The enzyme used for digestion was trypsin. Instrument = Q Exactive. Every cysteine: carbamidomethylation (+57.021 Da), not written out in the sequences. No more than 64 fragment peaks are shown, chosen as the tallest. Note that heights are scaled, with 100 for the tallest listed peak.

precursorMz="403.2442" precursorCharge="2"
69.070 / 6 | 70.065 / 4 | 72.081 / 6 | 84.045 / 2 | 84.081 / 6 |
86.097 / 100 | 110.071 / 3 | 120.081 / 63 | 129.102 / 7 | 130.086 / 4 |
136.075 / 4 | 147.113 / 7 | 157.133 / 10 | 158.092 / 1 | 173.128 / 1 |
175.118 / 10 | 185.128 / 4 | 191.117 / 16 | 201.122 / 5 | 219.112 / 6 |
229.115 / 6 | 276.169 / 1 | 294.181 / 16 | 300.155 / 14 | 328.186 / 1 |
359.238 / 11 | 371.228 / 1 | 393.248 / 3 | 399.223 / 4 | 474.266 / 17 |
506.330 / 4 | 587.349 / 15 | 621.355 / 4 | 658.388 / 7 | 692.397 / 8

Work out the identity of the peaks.
72.081  imm V
84.081  imm K-NH3
86.097  imm L/I
120.081  imm F
129.102  y(1)-H2O+
130.086  y(1)-NH3+
147.113  y(1)+
157.133  a(2)+
185.128  b(2)+
276.169  y(2)-H2O+
294.181  y(2)+
300.155  b(3)+
328.186  internal DLV
393.248  y(3)+
399.223  internal ADLV
506.330  y(4)+
621.355  y(5)+
692.397  y(6)+

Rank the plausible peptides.
1) IADLVFK - 98%
Likely also present: FAIDIAR (2+), giving y(1)+ 175.118, b(2)+ 219.112, y(3)+ 359.238, y(4)+ 474.266, y(5)+ 587.349, y(6)+ 658.388